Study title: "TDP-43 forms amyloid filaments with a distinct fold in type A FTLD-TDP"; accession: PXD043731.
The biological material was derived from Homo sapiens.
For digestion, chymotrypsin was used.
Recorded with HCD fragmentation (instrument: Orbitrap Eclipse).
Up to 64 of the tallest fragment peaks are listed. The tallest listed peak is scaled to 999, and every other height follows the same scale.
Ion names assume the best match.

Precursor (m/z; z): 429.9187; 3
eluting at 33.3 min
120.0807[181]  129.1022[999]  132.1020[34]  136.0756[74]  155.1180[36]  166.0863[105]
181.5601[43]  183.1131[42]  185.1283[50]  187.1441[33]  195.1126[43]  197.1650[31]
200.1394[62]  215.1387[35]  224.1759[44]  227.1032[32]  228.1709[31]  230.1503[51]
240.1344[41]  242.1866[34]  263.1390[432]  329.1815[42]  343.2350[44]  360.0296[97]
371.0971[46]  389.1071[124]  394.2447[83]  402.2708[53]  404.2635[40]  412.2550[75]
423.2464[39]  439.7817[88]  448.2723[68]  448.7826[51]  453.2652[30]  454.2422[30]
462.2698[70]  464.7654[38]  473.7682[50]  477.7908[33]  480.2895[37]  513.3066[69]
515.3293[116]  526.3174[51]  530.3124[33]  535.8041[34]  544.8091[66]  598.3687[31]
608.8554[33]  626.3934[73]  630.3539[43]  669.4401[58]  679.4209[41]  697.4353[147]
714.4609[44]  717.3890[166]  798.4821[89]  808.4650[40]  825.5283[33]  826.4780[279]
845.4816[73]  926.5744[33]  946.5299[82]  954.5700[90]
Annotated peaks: y1 = 166.0863; y2 = 263.1390; y8^2 = 480.2895; y9^2 = 544.8091; y10^2 = 608.8554; b2 = 200.1394; b3 = 329.1815; b5 = 598.3687; b6 = 697.4353; b7 = 825.5283; b8^2 = 448.7826; b9^2 = 513.3066; y9-H2O^2 = 535.8041; b2-NH3 = 183.1131; b6-H2O = 679.4209; b7-H2O^2 = 404.2635; b8-H2O^2 = 439.7817; a6 = 669.4401; F immonium = 120.0807
Candidate peptides:
1) AKEIRVKAEPF - very high, 99%
PTMs: none; Calculated mass: 1286.7347 Da; Share of listed intensity explained: 30%; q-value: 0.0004; Protein's organism: Homo sapiens